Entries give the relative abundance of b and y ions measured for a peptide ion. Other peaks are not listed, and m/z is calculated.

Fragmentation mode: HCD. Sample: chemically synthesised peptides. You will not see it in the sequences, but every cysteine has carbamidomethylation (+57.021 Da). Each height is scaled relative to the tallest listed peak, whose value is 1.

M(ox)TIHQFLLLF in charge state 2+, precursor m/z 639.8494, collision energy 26
166.086 | 0.220 (y1) / 279.170 | 0.320 (y2) / 314.150 | 0.010 (b5²⁺) / 387.684 | 0.050 (b6²⁺) / 392.254 | 0.020 (y3)
444.226 | 0.230 (b7²⁺) / 499.233 | 0.020 (b4) / 500.768 | 0.230 (b8²⁺) / 557.310 | 0.060 (b9²⁺) / 774.360 | 0.090 (b6)
887.444 | 0.450 (b7) / 1000.528 | 1.000 (b8) / 1113.613 | 0.160 (b9)

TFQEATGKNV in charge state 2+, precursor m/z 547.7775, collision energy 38
118.086 | 0.250 (y1) / 232.129 | 0.583 (y2) / 249.123 | 1.000 (b2) / 360.224 | 0.583 (y3) / 377.182 | 0.333 (b3)
417.246 | 0.833 (y4) / 506.225 | 0.167 (b4) / 518.293 | 0.750 (y5) / 589.330 | 0.750 (y6) / 718.373 | 0.417 (y7)
846.432 | 0.250 (y8)

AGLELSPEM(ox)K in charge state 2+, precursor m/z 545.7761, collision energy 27
129.066 | 0.030 (b2) / 147.113 | 0.150 (y1) / 242.150 | 0.340 (b3) / 294.148 | 0.120 (y2) / 304.141 | 0.030 (y5²⁺)
371.193 | 0.350 (b4) / 423.191 | 0.050 (y3) / 425.205 | 0.030 (y7²⁺) / 481.747 | 0.120 (y8²⁺) / 484.277 | 0.120 (b5)
510.258 | 0.020 (y9²⁺) / 520.244 | 0.660 (y4) / 571.309 | 0.060 (b6) / 607.276 | 1.000 (y5) / 720.360 | 0.870 (y6)
849.402 | 0.600 (y7) / 962.486 | 0.030 (y8) / 1019.508 | 0.050 (y9)

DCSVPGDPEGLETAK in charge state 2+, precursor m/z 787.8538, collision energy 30
147.113 | 0.010 (y1) / 276.065 | 0.270 (b2) / 319.198 | 0.010 (y3) / 363.097 | 0.250 (b3) / 448.240 | 0.030 (y4)
462.165 | 0.030 (b4) / 557.275 | 0.170 (y11²⁺) / 561.324 | 0.010 (y5) / 606.809 | 0.020 (y12²⁺) / 618.346 | 0.060 (y6)
844.441 | 0.460 (y8) / 959.468 | 0.030 (y9) / 1016.490 | 0.050 (y10) / 1113.542 | 1.000 (y11) / 1212.611 | 0.010 (y12)
1299.643 | 0.030 (y13)

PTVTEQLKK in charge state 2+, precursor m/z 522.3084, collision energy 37
147.113 | 0.320 (y1) / 199.108 | 0.890 (b2) / 275.208 | 0.480 (y2) / 298.176 | 0.110 (b3) / 373.724 | 0.030 (y6²⁺)
388.292 | 0.280 (y3) / 399.224 | 0.080 (b4) / 423.258 | 0.040 (y7²⁺) / 473.782 | 0.070 (y8²⁺) / 516.350 | 0.220 (y4)
528.266 | 0.090 (b5) / 645.393 | 0.240 (y5) / 656.325 | 0.130 (b6) / 746.441 | 0.920 (y6) / 769.409 | 0.030 (b7)
845.509 | 0.910 (y7) / 897.504 | 0.010 (b8) / 946.557 | 1.000 (y8)

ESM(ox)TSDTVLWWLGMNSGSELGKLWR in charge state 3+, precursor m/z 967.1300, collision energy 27
175.119 | 0.186 (y1) / 361.198 | 0.103 (y2) / 364.117 | 0.082 (b3) / 474.282 | 0.124 (y3) / 566.809 | 0.093 (y10²⁺)
659.399 | 0.093 (y5) / 689.351 | 0.103 (y12²⁺) / 717.862 | 0.557 (y13²⁺) / 774.404 | 0.412 (y14²⁺) / 867.443 | 0.814 (y15²⁺)
960.483 | 1.000 (y16²⁺) / 988.557 | 0.072 (y8) / 1017.025 | 0.855 (y17²⁺) / 1045.579 | 0.072 (y9) / 1066.559 | 0.320 (y18²⁺)
1117.083 | 0.268 (y19²⁺) / 1132.611 | 0.082 (y10) / 1174.596 | 0.649 (y20²⁺) / 1218.112 | 0.608 (y21²⁺) / 1246.654 | 0.113 (y11)
1268.636 | 0.485 (y22²⁺) / 1377.694 | 0.134 (y12) / 1434.716 | 0.351 (y13) / 1547.800 | 0.165 (y14)

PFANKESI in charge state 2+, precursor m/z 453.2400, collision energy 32
132.102 | 0.410 (y1) / 219.134 | 0.560 (y2) / 245.128 | 0.750 (b2) / 316.166 | 0.220 (b3) / 344.177 | 0.110 (b6²⁺)
387.693 | 0.170 (b7²⁺) / 430.208 | 0.160 (b4) / 476.271 | 0.480 (y4) / 558.303 | 0.170 (b5) / 661.352 | 1.000 (y6)
687.346 | 0.120 (b6) / 774.378 | 0.130 (b7) / 808.420 | 0.900 (y7)

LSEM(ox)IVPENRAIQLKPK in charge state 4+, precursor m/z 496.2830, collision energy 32
147.113 | 0.020 (y1) / 201.123 | 0.030 (b2) / 244.166 | 0.280 (y2) / 330.166 | 0.030 (b3) / 372.261 | 0.020 (y3)
431.926 | 0.180 (y11³⁺) / 464.949 | 0.010 (y12³⁺) / 477.201 | 0.210 (b4) / 485.345 | 0.020 (y4) / 534.338 | 0.070 (y9²⁺)
590.285 | 0.140 (b5) / 598.859 | 0.060 (y10²⁺) / 613.403 | 0.020 (y5) / 647.385 | 1.000 (y11²⁺) / 696.920 | 0.070 (y12²⁺)
753.462 | 0.040 (y13²⁺)

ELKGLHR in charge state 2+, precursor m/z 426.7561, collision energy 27
175.119 | 0.340 (y1) / 243.134 | 0.040 (b2) / 305.693 | 0.590 (y5²⁺) / 312.178 | 0.190 (y2) / 362.235 | 0.260 (y6²⁺)
425.262 | 0.100 (y3) / 482.283 | 1.000 (y4) / 610.378 | 0.430 (y5) / 678.393 | 0.060 (b6)